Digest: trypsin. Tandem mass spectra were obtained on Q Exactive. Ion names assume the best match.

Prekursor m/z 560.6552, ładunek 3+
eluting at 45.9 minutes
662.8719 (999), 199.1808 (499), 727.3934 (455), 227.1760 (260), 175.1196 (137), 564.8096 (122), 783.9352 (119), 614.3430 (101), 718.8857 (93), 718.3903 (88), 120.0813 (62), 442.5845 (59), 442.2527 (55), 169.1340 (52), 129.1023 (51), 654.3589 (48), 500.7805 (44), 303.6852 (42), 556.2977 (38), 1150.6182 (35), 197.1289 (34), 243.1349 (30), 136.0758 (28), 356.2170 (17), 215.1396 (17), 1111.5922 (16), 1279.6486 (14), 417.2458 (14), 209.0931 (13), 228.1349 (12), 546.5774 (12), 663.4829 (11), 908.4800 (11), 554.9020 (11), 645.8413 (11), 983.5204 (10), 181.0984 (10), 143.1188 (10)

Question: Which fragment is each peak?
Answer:
- 175.1196: y1 +R
- 417.2458: y3 +IE
- 500.7805: y8 2+
- 564.8096: y9 2+ +Q
- 614.3430: y10 2+ +V
- 662.8719: y11 2+ +P
- 442.2527: y11 3+
- 727.3934: y12 2+ +E
- 783.9352: y13 2+ +L
- 227.1760: b2 +LL
- 356.2170: b3 +E
- 983.5204: y8-NH3
- 1111.5922: y9-NH3
- 556.2977: y9-NH3 2+
- 654.3589: y11-NH3 2+
- 718.3903: y12-H2O 2+
- 718.8857: y12-NH3 2+
- 199.1808: a2
- 169.1340: internal PV-CO
- 197.1289: internal PV
- 215.1396: internal LE-CO
- 228.1349: internal VQ
- 243.1349: internal LE
- 442.5845: y11 3+ 13C

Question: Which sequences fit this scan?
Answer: LLEPVQNALREIER
Certainty: 0.99